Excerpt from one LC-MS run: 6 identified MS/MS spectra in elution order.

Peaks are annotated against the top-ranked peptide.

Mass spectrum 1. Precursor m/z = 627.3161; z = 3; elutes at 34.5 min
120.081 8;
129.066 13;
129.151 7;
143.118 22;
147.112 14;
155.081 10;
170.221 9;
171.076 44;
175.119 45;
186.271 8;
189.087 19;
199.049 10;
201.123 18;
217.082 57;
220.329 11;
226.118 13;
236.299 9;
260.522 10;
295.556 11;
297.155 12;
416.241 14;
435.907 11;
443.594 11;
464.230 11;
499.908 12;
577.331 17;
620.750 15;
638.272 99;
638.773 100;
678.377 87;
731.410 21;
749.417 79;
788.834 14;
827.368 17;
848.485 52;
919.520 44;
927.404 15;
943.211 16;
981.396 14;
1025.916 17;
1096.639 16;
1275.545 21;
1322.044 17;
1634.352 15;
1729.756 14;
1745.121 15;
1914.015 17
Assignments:
* 678.377 = y6
* 749.417 = y7
* 848.485 = y8
* 175.119 = y1
* 919.520 = y9
* 731.410 = y7-H2O
* 201.123 = b2
* 577.331 = y5
Match: VTDNSGNTATAVATTTTVR 0.90
Mods: none | Chemical formula: C75H130N24O32 | Precursor mass error: -1.0 ppm | Protein: PKD domain-containing protein (THSYN_14495, A0A2K8U8X0) | Position in protein: 696-714

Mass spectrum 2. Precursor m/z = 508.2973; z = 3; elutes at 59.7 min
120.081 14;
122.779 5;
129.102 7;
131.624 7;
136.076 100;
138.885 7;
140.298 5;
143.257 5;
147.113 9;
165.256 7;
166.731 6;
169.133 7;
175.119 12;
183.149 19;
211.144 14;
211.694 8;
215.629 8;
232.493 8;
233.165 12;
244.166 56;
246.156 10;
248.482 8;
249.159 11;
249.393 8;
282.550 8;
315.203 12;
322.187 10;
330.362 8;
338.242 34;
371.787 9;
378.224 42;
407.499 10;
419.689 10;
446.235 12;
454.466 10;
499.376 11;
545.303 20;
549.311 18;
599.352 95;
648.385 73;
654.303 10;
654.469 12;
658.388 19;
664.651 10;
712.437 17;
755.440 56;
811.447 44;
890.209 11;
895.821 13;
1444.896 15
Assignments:
* 136.076 = imm. Y
* 599.352 = y7
* 648.385 = b7
* 244.166 = y2
* 811.447 = b8
* 549.311 = b6
* 712.437 = y8
* 315.203 = y3
* 322.187 = b3
* 147.113 = y1
* 129.102 = y1-H2O
Match: HLALGGVYLGGGIAPK 0.99
Mods: none | Chemical formula: C71H115N19O18 | Precursor mass error: +2.2 ppm | Protein: Glucokinase (glk, A0A2K8UA39) | Position in protein: 266-281

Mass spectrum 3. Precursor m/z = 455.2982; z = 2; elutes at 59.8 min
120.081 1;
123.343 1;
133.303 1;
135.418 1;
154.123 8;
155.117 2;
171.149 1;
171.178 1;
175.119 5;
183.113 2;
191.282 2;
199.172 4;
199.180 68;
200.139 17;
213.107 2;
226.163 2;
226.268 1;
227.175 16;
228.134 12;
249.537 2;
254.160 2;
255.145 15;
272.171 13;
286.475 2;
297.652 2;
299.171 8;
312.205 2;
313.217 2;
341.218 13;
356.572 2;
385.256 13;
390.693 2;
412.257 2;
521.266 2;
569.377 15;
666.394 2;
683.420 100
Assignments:
* 683.420 = y6
* 199.180 = a2
* 200.139 = internal IN-CO
* 227.175 = b2
* 569.377 = y5
* 255.145 = y2-NH3
* 272.171 = y2
* 385.256 = y3
* 341.218 = b3
* 228.134 = internal IN
* 299.171 = internal NIA
* 175.119 = y1
* 666.394 = y6-NH3
* 412.257 = internal INIA
* 254.160 = y2-H2O
Match: LINIAIPR 0.99
Mods: none | Chemical formula: C42H76N12O10 | Precursor mass error: +1.2 ppm | Protein: Large ribosomal subunit protein uL5 (rplE, A0A2K8UDZ3) | Position in protein: 103-110

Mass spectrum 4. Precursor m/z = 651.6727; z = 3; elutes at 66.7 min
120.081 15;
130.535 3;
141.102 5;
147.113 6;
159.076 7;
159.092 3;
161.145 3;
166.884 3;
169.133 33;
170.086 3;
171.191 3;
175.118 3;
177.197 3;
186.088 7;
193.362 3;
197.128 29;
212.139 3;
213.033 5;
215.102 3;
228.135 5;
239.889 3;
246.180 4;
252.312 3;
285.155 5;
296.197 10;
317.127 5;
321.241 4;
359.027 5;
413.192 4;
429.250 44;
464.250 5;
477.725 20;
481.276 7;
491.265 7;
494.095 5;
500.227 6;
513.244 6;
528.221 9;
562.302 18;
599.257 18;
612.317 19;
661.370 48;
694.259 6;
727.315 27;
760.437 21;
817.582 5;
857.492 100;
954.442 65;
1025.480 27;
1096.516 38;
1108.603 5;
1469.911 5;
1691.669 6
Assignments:
* 857.492 = y8
* 954.442 = b10
* 661.370 = y6
* 429.250 = y8++
* 1096.516 = b12
* 169.133 = internal PV-CO
* 197.128 = internal PV
* 1025.480 = b11
* 727.315 = b7
* 760.437 = y7
* 477.725 = b10++
* 612.317 = internal PVVANM
* 599.257 = b6
* 562.302 = y5
* 120.081 = imm. F
* 296.197 = internal PVV
* 528.221 = b5
* 481.276 = internal PVVAN
* 186.088 = internal AN
* 491.265 = y4
* 159.076 = a2
* 147.113 = y1
* 513.244 = b11++
* 500.227 = a5
* 228.135 = internal LGG
* 317.127 = internal ANM
* 285.155 = internal VAN
* 413.192 = internal AFGH
* 246.180 = y2
Match: DAFGHAQLGGAAPVVANMVK 0.99
Mods: none | Chemical formula: C86H137N25O25S | Precursor mass error: +1.3 ppm | Protein: Pyrophosphate--fructose 6-phosphate 1-phosphotransferase (pfp, A0A2K8U3A9) | Position in protein: 262-281

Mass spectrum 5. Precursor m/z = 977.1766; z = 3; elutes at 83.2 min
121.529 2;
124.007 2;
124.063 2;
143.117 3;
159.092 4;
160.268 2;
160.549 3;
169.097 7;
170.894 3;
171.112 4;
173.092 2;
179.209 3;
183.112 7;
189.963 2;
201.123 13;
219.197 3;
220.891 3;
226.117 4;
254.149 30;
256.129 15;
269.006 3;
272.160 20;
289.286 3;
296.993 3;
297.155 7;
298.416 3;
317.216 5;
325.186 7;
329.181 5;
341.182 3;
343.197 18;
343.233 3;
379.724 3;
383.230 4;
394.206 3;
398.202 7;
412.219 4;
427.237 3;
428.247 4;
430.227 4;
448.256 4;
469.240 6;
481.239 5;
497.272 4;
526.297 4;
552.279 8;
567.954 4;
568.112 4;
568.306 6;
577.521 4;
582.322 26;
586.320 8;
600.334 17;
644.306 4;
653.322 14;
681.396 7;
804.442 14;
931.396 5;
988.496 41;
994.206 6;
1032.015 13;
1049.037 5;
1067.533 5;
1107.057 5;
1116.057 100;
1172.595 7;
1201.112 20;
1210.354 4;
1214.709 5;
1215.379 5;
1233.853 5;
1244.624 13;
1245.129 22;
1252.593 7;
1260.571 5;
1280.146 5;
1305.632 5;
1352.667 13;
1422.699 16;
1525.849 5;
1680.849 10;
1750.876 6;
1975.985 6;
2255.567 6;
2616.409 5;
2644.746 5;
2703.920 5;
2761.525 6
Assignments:
* 1116.057 = y23++
* 988.496 = y20++
* 254.149 = b3-H2O
* 1245.129 = y26++ iso1
* 1201.112 = y25++
* 272.160 = b3
* 343.197 = internal TAVA
* 1422.699 = y13
* 256.129 = internal PAS
* 804.442 = y7
* 201.123 = b2
* 1032.015 = y21++
* 1244.624 = y26++
* 586.320 = b7
* 1252.593 = y11
* 169.097 = internal PA
* 681.396 = b8-H2O
* 183.112 = b2-H2O
* 297.155 = internal PGAA
* 1172.595 = y24++
* 568.306 = b7-H2O
* 1750.876 = y17
* 1975.985 = y20
* 1107.057 = y23-H2O++
* 1067.533 = y22++
* 481.239 = internal PASPGA
* 329.181 = internal AVAS
* 317.216 = y3
* 1280.146 = y27++
* 171.112 = internal AV
* 226.117 = internal PGA
* 448.256 = y4
* 394.206 = y7-NH3++
* 143.117 = internal AV-CO
* 173.092 = internal TA
Match: VTAVASGLPASPGAASGIAVFDADRAEMLGK 0.99
Mods: none | Chemical formula: C127H209N35O42S | Precursor mass error: +2.2 ppm | Protein: Pyruvate, phosphate dikinase (THSYN_04510, A0A2K8U4G1) | Position in protein: 393-423

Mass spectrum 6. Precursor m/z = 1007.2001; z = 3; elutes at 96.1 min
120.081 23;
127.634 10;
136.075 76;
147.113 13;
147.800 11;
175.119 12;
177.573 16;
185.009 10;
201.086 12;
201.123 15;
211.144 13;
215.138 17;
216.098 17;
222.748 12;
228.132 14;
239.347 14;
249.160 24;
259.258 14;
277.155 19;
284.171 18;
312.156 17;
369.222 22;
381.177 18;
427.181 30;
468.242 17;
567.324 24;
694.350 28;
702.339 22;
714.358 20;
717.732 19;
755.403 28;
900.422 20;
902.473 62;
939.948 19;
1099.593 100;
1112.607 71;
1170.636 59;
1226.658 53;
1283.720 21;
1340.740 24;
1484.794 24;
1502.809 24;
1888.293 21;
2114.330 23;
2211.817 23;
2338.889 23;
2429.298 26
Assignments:
* 136.075 = imm. Y
* 1112.607 = y10
* 902.473 = y8
* 1226.658 = y11
* 427.181 = b4-NH3
* 755.403 = y7
* 1484.794 = y13-H2O
* 567.324 = y5
* 249.160 = internal YL-CO
* 1502.809 = y13
* 120.081 = imm. F
* 702.339 = b6-H2O
* 277.155 = internal YL
* 284.171 = y2
* 216.098 = b2
* 312.156 = b3-NH3
* 201.123 = internal SL
* 228.132 = internal LN
* 211.144 = internal PI
* 147.113 = y1
Match: QSLDYLQDLGVTALYLNPIFTSPSVHK 0.90
Mods: none | Chemical formula: C139H215N33O42 | Precursor mass error: +2.7 ppm | Protein: Maltodextrin glucosidase (THSYN_08350, A0A2K8U5X6) | Position in protein: 186-212

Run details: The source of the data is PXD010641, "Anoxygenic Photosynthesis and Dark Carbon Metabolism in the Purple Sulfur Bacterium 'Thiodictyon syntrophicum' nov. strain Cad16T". Sample organism: Candidatus Thiodictyon syntrophicum str. Cad16. Purple sulfur bacterium str. Cad16T cultures were incubated in dialysis bags in the Lake Cadagno chemocline for three months. Samples were taken during day (light) and night (dark) to compare the proteome by label-free quantitative proteomics. The sample: strain: Cad16T; genome: GCA_002813775.1; material: cells from in situ dialysis bag culture; medium: autotrophic Pfennig's medium II; setting: Lake Cadagno chemocline, in situ. For digestion, trypsin was used. Acquisition details: instrument Q Exactive, fragmentation HCD.